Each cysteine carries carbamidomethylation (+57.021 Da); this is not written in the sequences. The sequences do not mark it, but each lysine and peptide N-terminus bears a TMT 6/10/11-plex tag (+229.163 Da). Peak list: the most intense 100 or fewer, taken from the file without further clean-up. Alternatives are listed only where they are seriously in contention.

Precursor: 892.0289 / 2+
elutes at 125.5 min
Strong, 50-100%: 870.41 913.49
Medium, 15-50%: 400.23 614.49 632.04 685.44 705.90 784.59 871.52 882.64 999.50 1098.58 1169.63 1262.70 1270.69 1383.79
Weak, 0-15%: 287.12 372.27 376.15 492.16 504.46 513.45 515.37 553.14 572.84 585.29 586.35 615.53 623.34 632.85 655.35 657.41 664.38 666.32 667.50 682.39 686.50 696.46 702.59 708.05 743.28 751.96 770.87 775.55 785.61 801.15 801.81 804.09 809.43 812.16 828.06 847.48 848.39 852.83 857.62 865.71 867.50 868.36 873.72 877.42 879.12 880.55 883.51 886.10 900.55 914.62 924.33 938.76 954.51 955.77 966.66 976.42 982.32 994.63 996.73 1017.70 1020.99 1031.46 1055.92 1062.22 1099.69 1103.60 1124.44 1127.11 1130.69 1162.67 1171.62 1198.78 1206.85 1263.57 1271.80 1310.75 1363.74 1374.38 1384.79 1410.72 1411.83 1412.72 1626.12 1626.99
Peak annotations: y8 at 870.41; y9 +E at 999.50; y10 +V at 1098.58; y11 +A at 1169.63; y12 +T at 1270.69; y13 +I at 1383.79; b1 +G at 287.12; b2 +I at 400.23; b3 +I at 513.45; b4 +T at 614.49; b5 +A at 685.44; b6 +V at 784.59; b7 +E at 913.49; b10 +PST at 1198.78; b5-H2O at 667.50; a2 at 372.27; a5 at 657.41; b4 isotope at 615.53; b6 isotope at 785.61; y8 isotope at 871.52; b7 isotope at 914.62; y10 isotope at 1099.69; y12 isotope at 1271.80; y13 isotope at 1384.79
Peptide call: GIITAVEPSTPTVLR (99%)
PTMs: only the fixed ones | Theoretical neutral mass: 1782.0454 Da | Mass error: -1.2 ppm | Source protein: Nuclear receptor corepressor 2 (NCOR2, Q9Y618) | Protein's organism: Homo sapiens

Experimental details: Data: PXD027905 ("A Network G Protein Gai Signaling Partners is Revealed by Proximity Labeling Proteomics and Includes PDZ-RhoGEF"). The sample analysed here came from Homo sapiens. Digest: trypsin. The peptide ions were fragmented by CID; the mass spectrometer was Orbitrap Fusion. MS2 resolution: low (0.5 m/z tolerance).